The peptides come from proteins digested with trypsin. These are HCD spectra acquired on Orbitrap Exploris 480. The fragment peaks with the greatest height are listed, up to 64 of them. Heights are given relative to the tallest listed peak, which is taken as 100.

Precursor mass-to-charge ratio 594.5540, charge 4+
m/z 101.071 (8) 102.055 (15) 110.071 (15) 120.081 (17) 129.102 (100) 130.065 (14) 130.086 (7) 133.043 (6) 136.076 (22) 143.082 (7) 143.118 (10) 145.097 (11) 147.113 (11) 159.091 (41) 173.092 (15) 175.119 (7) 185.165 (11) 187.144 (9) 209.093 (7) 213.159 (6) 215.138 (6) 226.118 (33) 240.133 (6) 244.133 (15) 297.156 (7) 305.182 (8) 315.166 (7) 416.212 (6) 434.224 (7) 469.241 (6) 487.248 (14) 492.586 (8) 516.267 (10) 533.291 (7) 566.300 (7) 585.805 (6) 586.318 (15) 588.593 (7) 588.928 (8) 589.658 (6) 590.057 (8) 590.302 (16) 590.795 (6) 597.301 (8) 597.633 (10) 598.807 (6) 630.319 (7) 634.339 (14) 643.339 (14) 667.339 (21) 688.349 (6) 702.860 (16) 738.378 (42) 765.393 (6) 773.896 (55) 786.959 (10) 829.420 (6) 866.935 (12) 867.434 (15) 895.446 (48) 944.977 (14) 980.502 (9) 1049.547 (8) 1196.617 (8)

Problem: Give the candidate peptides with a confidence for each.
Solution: DKATAVGWAAAHFSAEKTVEGTK
Probability correct: 0.99
Could also be: none

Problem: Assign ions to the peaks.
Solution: immonium E = 102.06, immonium H = 110.07, immonium F = 120.08, y1-H2O = 129.10, y1-NH3 = 130.09, int. AA = 143.08, int. AT-CO = 145.10, y1 = 147.11, immonium W = 159.09, int. AT = 173.09, b2-H2O = 226.12, b2 = 244.13, b3-H2O = 297.16, y3 = 305.18, b3 = 315.17, b4 = 416.21, y4 = 434.22, b5-H2O = 469.24, b5 = 487.25, y14^3 = 492.59, y15^3 = 516.27, y5 = 533.29, b6 = 586.32, parent-H2O^4 = 590.06, b12^2 = 590.30, y17^3 = 597.30, y17^3 iso1 = 597.63, y11^2 = 598.81, y18^3 = 630.32, y6 = 634.34, b7 = 643.34, y12^2 = 667.34, y13^2 = 702.86, y14^2 = 738.38, y15^2 = 773.90, b8 = 829.42, y16^2 = 866.94, y16^2 iso1 = 867.43, y17^2 = 895.45, y18^2 = 944.98, y19^2 = 980.50, y10 = 1049.55, y11 = 1196.62

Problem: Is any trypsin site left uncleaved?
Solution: 2 in total, after K2 and K17.

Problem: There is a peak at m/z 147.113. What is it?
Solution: What appears at m/z 147.113 is y1, namely the last residue (K), charge 1+.

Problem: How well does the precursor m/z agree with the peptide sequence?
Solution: The expected m/z is 594.5552, making the error -2.0 ppm.